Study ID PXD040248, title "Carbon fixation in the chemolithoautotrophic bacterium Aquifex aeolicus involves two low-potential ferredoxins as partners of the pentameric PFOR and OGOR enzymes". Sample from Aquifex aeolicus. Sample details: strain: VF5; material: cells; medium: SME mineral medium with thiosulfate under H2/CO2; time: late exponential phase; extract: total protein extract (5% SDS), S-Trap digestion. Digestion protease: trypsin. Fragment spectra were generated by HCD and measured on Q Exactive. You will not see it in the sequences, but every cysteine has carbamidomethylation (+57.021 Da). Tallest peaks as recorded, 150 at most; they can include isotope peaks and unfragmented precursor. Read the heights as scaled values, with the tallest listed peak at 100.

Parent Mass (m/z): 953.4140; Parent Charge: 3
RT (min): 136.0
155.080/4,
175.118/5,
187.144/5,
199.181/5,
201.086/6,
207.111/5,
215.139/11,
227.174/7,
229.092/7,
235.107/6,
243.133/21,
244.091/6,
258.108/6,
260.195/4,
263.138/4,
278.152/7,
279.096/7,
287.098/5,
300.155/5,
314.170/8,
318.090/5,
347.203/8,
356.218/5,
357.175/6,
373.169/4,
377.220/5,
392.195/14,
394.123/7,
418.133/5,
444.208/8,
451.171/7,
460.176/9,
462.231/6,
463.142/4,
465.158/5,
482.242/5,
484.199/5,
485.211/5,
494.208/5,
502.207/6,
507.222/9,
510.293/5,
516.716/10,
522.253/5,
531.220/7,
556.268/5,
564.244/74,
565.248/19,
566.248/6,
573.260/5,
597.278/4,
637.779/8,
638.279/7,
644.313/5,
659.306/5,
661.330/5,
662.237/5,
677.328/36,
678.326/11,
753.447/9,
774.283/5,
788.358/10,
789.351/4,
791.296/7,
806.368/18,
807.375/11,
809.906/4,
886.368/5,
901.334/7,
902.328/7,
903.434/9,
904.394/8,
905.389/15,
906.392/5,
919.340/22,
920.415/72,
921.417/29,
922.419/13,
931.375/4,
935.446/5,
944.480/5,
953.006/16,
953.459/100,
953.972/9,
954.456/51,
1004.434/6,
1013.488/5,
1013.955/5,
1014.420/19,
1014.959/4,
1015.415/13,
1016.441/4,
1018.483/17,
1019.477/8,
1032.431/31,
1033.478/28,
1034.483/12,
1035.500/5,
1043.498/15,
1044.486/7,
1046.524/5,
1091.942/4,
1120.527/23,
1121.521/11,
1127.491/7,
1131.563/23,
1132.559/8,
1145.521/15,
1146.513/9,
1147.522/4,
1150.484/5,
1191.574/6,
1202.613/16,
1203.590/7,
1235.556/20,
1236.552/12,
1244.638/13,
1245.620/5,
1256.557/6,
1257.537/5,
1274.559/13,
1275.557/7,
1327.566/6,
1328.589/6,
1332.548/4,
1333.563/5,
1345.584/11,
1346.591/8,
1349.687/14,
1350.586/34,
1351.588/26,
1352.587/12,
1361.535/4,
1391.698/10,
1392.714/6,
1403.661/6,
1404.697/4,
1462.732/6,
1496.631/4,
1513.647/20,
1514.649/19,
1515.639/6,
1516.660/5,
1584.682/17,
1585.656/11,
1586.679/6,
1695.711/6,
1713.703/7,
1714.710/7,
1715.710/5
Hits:
  EDKECEQILEAYDDSINEIGDNMK (confidence 99%)
Share of listed intensity explained: 63%; Backbone bonds with an ion: 20 of 23; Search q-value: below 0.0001; From protein: Uncharacterized protein (aq_378, O66700); Location: 232-255; Observed mass: 2857.220 Da
Fragment matches:
199.181: internal-IL-28
201.086: internal-EA
207.111: internal-AY-28
215.139: internal-LE-28
227.174: internal-IL
235.107: internal-AY
243.133: internal-LE
244.091: internal-NE
258.108: internal-EQ
278.152: y2
279.096: internal-YD
287.098: internal-GDN
300.155: internal-EIG
314.170: internal-LEA
318.090: internal-DDS
356.218: internal-ILE
357.175: internal-INE
373.169: b3
392.195: y3
394.123: internal-YDD
444.208: internal-SINE
451.171: b7-18^2
460.176: b7^2
465.158: internal-AYDD
484.199: b4-18
502.207: b4
507.222: y4
516.716: b8^2
531.220: internal-CEQI
564.244: y5
565.248: y5 M+1
566.248: y5 M+2
573.260: b9^2
637.779: b10^2
638.279: b10^2 M+1
659.306: y6-18
662.237: b5
677.328: y6
678.326: y6 M+1
788.358: y7-18
789.351: y7-17
791.296: b6
806.368: y7
807.375: y7 M+1
901.334: b7-18
905.389: y16-17^2
919.340: b7
920.415: y8
921.417: y8 M+1
922.419: y8 M+2
1004.434: a8
1014.420: b8-18
1015.415: b8-18 M+1
1032.431: b8
1033.478: y9
1034.483: y9 M+1
1120.527: y10
1121.521: y10 M+1
1127.491: b9-18
1145.521: b9
1235.556: y11
1236.552: y11 M+1
1256.557: b10-18
1257.537: b10-17
1274.559: b10
1275.557: b10 M+1
1327.566: b11-18
1328.589: b11-17
1332.548: y12-18
1333.563: y12-17
1345.584: b11
1346.591: b11 M+1
1350.586: y12
1351.588: y12 M+1
1352.587: y12 M+2
1496.631: y13-17
1513.647: y13
1514.649: y13 M+1
1584.682: y14
1695.711: y15-18
1713.703: y15
1714.710: y15 M+1
1715.710: y15 M+2